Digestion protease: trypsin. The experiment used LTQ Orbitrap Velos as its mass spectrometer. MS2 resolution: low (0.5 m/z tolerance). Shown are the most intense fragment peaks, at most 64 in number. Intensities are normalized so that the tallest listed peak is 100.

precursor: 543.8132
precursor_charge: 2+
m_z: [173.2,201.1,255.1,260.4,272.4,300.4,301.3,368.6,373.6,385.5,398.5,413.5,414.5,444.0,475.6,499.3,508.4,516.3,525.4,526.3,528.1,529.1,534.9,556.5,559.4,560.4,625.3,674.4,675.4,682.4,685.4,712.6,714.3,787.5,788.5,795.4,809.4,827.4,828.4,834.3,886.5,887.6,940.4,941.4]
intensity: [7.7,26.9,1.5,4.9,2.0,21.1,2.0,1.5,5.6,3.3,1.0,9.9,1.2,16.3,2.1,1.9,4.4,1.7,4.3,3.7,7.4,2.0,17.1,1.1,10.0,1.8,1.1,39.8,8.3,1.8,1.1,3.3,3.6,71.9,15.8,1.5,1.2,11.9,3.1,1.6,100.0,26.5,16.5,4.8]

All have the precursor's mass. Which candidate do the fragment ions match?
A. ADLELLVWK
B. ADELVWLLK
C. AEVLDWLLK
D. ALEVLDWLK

Candidate C, AEVLDWLLK.

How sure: very strong, 99%
Fragment annotation: 886.5: y7+, 787.5: y6+, 674.4: y5+, 201.1: b2+, 887.6: y7+ isotope, 300.4: b3+, 534.9: precursor-H2O++, 940.4: b8+, 444.0: y7++, 788.5: y6+ isotope, 827.4: b7+, 559.4: y4+, 413.5: b4+, 675.4: y5+ isotope, 173.2: a2+, 528.1: b5+, 260.4: y2+, 941.4: b8+ isotope, 508.4: y8++, 714.3: b6+, 828.4: b7+ isotope, 529.1: b5+ isotope, 560.4: y4+ isotope, 414.5: b4+ isotope